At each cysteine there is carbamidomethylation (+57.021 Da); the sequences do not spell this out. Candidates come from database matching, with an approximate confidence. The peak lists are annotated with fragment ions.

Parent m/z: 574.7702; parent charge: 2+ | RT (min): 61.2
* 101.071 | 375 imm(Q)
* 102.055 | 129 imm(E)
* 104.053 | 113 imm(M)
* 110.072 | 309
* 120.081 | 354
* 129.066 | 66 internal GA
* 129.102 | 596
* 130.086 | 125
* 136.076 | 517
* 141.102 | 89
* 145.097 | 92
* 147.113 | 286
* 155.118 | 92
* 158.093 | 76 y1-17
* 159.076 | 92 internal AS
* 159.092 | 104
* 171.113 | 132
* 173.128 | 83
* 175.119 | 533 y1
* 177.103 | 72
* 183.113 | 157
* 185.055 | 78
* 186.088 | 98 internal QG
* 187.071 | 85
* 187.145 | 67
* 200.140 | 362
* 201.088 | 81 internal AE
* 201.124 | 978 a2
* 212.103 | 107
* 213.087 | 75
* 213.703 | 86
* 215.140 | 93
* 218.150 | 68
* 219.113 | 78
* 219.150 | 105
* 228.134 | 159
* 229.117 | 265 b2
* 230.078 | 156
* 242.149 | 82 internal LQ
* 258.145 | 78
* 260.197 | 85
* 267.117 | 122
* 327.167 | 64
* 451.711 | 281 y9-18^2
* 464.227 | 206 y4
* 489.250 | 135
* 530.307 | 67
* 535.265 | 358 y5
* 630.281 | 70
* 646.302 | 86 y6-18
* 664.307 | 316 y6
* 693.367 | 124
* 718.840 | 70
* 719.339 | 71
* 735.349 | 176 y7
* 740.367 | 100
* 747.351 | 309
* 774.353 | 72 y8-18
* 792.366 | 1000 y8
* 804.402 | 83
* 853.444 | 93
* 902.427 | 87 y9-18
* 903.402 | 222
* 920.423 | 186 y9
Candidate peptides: {"DLQGAEASMAR": "almost certain, 99%"}
Modifications: none
Formula: C45H77N15O18S
Calculated monoisotopic mass: 1147.5292 Da
Error: -2.9 ppm
Matched intensity: 48%
Protein: PH domain-containing protein (DPMN_097351, A0A9D4LCT7)
Residues: 194-204
Observed mass: 1147.526 Da

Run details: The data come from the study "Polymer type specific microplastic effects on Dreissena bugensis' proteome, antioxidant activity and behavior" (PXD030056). Source species: Dreissena rostriformis bugensis. Conditions of this sample: material: digestive gland. The protein sample was treated with trypsin for digestion. For these measurements the instrument was Q Exactive HF-X.